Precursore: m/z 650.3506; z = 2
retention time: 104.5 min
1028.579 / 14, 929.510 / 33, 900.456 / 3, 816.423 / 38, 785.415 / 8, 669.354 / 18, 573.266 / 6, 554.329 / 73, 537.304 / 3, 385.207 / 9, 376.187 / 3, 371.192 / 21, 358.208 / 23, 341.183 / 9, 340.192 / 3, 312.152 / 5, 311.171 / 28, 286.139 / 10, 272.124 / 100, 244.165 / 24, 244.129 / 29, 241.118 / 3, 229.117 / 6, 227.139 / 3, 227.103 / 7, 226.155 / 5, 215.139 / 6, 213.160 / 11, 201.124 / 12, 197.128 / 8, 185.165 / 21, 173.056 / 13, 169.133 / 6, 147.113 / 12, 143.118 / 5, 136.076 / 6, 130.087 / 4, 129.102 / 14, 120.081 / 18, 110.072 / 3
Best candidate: N[Deamidated]GVVLFDPVNPK
Conf.: 98%
PTMs: deamidation on N1; Theoretical neutral mass: 1298.6871 Da; Precursor error: -0.3 ppm; Intensity explained: 86%; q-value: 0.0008; Observed mass: 1298.687 Da; Order taken from the database: N1-G2, P8-V9
Marked peaks: 272.124 -> b3, 554.329 -> y5, 816.423 -> y7, 929.510 -> y8, 244.129 -> a3, 311.171 -> internal PVN, 244.165 -> y2, 358.208 -> y3, 185.165 -> internal VL-CO, 371.192 -> b4, 120.081 -> immonium F, 669.354 -> y6, 1028.579 -> y9, 129.102 -> y1-H2O, 173.056 -> b2, 147.113 -> y1, 213.160 -> internal VL, 341.183 -> y3-NH3, 197.128 -> internal PV, 169.133 -> internal PV-CO, 226.155 -> y2-H2O, 312.152 -> internal DPV, 130.087 -> y1-NH3, 537.304 -> y5-NH3, 376.187 -> internal LFD, 227.139 -> y2-NH3

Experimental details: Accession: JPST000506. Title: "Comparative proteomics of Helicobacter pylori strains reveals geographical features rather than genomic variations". Conditions of this sample: organism: Helicobacter pylori. Cleavage enzyme: trypsin.